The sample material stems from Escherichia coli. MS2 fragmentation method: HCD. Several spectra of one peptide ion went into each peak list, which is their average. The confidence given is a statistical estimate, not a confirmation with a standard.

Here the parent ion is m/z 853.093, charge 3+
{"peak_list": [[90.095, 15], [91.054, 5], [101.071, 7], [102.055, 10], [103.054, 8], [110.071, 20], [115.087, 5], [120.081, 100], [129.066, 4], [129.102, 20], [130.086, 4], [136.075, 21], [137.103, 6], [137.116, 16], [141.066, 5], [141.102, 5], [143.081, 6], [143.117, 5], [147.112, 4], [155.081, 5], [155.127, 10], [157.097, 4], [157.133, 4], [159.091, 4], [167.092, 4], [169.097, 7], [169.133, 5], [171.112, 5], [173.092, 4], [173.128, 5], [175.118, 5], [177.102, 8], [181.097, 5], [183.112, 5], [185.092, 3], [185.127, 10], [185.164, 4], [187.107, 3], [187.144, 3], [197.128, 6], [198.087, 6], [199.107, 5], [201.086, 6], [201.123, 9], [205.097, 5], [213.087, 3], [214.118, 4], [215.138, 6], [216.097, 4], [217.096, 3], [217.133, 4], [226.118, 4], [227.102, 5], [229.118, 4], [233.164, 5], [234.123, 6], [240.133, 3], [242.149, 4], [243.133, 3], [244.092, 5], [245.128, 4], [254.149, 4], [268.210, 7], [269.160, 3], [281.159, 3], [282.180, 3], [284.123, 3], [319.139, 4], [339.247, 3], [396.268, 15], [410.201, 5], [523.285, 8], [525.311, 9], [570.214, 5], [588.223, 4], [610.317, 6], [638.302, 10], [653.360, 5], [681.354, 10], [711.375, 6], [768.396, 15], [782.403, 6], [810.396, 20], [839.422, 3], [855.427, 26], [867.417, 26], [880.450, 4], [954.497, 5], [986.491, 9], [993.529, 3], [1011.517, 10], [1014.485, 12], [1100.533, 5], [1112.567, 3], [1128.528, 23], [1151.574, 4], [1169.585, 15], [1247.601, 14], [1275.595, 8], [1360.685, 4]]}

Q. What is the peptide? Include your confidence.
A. NR[Label:13C(6)15N(4)]ELSAEGFNFIGTGVSGGEEGALK[Label:13C(6)15N(2)] (very high)

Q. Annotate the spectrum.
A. 120.08 is imm. F, 867.42 is b8, 855.43 is y9, 1128.53 is b10, 810.40 is b7, 129.10 is int. GV-CO, 137.12 is y1-H2O, 768.40 is y8, 396.27 is y4, 1169.59 is y13, 1247.60 is a11, 1014.49 is b9, 102.06 is imm. E, 681.35 is b6, 638.30 is b11(2+), 155.13 is y1, 185.13 is int. AL, 1011.52 is y11, 986.49 is a9, 525.31 is y5, 201.12 is int. LS, 177.10 is int. GF-CO, 1275.60 is b11, 523.29 is b4, 169.10 is int. VS-H2O, 268.21 is y2, 101.07 is int. GA-CO, 215.14 is int. EL-CO, 610.32 is b5, 201.09 is int. AE, 711.38 is y7, 782.40 is a7, 198.09 is int. GTG-H2O, 1100.53 is a10, 244.09 is int. GGE, 171.11 is int. IG, 143.12 is int. IG-CO, 205.10 is int. GF, 410.20 is b3, 653.36 is a6, 183.11 is int. LS-H2O, 954.50 is y10, 173.13 is int. LS-CO, 216.10 is int. GTG, 157.10 is int. GV, 319.14 is int. GFN, 129.07 is int. GA, 173.09 is int. AE-CO, 1151.57 is y13-H2O, 157.13 is int. AL-CO, 242.15 is int. GAL, 243.13 is int. EL, 281.16 is b2, 339.25 is y3, 187.11 is int. VS, 839.42 is a8, 1112.57 is y12

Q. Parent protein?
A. 6-phosphogluconate dehydrogenase, decarboxylating (gnd, P00350), residues 112 to 136.

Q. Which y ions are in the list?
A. y1, y2, y3, y4, y5, y7, y8, y9, y10, y11, y12 and y13.